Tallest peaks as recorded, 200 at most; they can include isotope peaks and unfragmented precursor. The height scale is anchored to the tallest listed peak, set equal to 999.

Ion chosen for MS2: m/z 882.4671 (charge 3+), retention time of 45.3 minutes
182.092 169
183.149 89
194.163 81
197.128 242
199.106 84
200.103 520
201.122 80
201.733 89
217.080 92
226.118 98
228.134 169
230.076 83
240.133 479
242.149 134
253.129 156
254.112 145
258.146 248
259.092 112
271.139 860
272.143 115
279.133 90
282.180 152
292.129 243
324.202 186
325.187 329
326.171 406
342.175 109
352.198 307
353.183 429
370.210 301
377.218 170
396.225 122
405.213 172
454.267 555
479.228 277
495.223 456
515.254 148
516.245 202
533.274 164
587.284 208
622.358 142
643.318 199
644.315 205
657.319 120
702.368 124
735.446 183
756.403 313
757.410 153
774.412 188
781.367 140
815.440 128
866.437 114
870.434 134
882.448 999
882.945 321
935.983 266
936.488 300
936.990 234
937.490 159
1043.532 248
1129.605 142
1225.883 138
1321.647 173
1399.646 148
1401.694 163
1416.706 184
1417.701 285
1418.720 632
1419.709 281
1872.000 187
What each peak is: [(182.092, "b2-H2O"), (197.128, "int. PV"), (200.103, "b2"), (228.134, "int. LN"), (240.133, "int. EK-H2O"), (242.149, "int. AAV"), (253.129, "b3-H2O"), (254.112, "b3-NH3"), (258.146, "int. EK"), (271.139, "b3"), (272.143, "b3 isotope"), (282.180, "int. PAL"), (292.129, "int. YAG"), (326.171, "int. PVE"), (342.175, "int. LNN"), (352.198, "b4-H2O"), (353.183, "b4-NH3"), (370.210, "b4"), (405.213, "int. AAVY"), (454.267, "int. PVEK"), (479.228, "y5"), (515.254, "b5-H2O"), (516.245, "b5-NH3"), (533.274, "b5"), (587.284, "b6-NH3"), (622.358, "int. PVEKPA"), (643.318, "b7-H2O"), (644.315, "b7-NH3"), (756.403, "b8-H2O"), (757.410, "b8-H2O isotope"), (774.412, "b8"), (1129.605, "y22-H2O++"), (1321.647, "y13"), (1401.694, "y14-NH3"), (1418.720, "y14"), (1872.000, "y18")]
Candidates, best first:
1. QAAVYAGIPVEKPALTLNNLCGSGMK	90%
Modifications: none | Elemental formula: C116H193N31O35S2 | Calculated mass: 2644.3717 Da | Precursor neutral mass: 2644.379 Da | Order taken from the database: Q1-A2, A6-I8, P9-K12, A14-C21, G22-K26

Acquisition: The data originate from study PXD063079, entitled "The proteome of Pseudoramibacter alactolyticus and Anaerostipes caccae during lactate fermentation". The study's record names Anaerostipes caccae and Pseudoramibacter alactolyticus. Conditions of this sample: material: cells; time: mid-exponential phase. Proteolysis was carried out with trypsin. These are HCD spectra acquired on Q Exactive.